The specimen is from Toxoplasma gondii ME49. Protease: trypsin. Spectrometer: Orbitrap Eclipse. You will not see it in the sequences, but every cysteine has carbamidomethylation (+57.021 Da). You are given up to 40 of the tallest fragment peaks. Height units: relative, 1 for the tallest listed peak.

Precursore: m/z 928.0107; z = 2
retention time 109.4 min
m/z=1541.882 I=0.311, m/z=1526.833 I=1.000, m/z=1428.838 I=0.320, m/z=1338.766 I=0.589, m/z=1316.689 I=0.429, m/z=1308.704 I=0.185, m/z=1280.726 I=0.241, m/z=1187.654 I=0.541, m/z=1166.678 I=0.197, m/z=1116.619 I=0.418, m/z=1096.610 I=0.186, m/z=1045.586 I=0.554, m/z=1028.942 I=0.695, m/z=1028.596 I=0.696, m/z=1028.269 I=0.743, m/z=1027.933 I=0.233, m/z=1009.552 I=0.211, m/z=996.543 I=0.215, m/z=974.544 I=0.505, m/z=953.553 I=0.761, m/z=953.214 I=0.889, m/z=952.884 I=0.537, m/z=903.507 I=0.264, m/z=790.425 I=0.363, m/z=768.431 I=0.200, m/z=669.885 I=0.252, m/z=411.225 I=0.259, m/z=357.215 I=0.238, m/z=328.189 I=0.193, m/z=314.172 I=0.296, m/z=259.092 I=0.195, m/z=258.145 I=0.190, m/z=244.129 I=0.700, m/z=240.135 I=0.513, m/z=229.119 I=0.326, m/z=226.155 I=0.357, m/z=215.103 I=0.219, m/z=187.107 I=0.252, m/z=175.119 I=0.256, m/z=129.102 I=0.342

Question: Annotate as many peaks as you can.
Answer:
1526.833,y15
1045.586,y10
1187.654,y12
240.135,b3-H2O
974.544,y9
1316.689,y13
1116.619,y11
790.425,y7
314.172,int. LEA
903.507,y8
411.225,int. APLE
175.119,y1
258.145,b3

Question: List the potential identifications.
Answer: ASVAPLEAAAALSTAWAVR (prob. 99%)